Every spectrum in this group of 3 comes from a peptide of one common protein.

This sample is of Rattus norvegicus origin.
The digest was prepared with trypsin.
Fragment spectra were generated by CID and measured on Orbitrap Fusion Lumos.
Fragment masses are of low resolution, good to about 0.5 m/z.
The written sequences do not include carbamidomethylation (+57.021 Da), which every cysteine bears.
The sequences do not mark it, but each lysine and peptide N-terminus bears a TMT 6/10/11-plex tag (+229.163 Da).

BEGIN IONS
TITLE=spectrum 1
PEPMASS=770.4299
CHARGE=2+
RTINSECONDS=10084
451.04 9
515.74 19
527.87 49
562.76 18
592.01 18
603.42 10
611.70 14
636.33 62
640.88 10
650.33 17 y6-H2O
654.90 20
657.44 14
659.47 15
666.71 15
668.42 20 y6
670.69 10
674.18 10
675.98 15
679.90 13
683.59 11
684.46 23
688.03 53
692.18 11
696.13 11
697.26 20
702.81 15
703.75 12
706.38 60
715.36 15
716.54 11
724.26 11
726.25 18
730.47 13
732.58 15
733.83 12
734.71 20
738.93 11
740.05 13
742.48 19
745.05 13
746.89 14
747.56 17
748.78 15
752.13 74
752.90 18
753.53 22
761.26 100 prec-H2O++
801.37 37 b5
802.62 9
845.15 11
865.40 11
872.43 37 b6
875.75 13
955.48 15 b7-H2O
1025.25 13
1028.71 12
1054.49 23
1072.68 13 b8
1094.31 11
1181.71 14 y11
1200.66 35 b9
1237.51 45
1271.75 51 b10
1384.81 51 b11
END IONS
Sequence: EETVLATVQALH (0.99)

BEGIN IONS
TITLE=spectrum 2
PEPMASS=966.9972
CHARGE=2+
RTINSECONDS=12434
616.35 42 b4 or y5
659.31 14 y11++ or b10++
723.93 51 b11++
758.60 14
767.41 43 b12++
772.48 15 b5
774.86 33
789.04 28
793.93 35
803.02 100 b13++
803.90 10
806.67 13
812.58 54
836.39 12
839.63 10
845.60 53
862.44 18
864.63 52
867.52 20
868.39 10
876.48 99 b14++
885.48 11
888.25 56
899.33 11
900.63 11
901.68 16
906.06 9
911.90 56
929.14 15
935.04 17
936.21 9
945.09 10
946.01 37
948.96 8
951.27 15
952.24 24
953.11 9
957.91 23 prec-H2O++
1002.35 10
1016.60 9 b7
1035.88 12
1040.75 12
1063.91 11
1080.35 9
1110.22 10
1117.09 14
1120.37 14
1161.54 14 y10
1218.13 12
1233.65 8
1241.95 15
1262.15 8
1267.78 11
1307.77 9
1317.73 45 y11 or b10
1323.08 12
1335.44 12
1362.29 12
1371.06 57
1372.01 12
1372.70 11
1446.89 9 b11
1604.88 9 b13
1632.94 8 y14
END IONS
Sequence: ASLDRPFTSLESAFY (0.99)

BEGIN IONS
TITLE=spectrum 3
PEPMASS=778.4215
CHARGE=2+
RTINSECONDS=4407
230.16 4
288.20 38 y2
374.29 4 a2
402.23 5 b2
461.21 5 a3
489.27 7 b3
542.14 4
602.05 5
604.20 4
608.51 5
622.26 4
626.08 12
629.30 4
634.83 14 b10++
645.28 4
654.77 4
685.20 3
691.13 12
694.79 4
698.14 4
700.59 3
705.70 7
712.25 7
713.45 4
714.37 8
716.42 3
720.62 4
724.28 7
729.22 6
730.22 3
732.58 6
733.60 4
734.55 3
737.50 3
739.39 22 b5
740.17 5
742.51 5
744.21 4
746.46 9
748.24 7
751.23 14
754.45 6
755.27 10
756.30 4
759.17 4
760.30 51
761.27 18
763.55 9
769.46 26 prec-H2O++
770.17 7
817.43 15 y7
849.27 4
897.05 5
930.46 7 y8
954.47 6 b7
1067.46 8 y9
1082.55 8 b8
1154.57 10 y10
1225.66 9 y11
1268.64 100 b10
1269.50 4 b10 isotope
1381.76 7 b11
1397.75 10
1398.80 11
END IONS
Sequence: TASHLSQQADLR (0.99)

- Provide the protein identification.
  Dolichyl-diphosphooligosaccharide--protein glycosyltransferase subunit 2 (Rpn2, P25235).

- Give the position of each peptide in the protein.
  ASLDRPFTSLESAFY (39-53), EETVLATVQALH (155-166), TASHLSQQADLR (167-178).

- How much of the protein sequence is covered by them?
  Together they cover 39 out of 631 residues (6%).